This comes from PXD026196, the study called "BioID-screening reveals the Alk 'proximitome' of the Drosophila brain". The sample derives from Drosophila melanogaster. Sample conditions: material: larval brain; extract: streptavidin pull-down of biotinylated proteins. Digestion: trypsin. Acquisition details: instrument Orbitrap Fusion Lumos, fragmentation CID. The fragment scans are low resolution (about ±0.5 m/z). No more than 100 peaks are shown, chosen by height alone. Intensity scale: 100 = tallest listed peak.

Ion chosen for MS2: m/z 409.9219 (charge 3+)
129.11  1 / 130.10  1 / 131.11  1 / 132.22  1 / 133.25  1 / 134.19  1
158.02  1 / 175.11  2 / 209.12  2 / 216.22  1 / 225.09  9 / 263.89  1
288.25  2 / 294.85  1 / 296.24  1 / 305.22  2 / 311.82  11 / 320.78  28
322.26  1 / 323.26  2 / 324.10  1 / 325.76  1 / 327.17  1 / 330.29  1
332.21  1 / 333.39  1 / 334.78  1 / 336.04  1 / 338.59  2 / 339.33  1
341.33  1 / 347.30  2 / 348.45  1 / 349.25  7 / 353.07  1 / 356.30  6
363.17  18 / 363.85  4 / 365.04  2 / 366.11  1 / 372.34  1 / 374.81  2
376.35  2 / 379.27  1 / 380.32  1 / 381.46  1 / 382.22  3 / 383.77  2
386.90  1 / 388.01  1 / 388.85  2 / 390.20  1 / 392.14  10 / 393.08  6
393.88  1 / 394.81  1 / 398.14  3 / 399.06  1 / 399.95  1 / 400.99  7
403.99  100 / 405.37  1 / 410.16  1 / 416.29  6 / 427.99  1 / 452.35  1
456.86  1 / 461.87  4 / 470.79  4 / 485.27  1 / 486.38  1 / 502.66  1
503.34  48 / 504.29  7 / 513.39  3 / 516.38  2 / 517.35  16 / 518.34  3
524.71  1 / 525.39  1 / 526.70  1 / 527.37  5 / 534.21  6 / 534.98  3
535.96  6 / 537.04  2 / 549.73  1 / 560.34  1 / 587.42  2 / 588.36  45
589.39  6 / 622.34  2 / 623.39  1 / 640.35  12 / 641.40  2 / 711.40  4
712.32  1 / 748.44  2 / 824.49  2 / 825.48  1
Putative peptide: [+304.2071]-VIAHSQIR
Assignment confidence: 0.99
Formula: C48[13C]7H95N15[15N]2O14
Calculated mass: 1226.7420 Da
Explained intensity: 69%
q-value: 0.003
Peak identities: {"175.11": "y1", "288.25": "y2", "311.82": "y5-H2O^2", "320.78": "y5^2", "356.30": "y6^2", "363.17": "b4^2", "403.99": "p-H2O^3", "416.29": "y3", "461.87": "b6-H2O^2", "470.79": "b6^2", "503.34": "y4", "504.29": "y4 M+1", "517.35": "b2", "527.37": "b7^2", "588.36": "b3", "589.39": "b3 M+1", "640.35": "y5", "641.40": "y5 M+1", "711.40": "y6", "712.32": "y6 M+1"}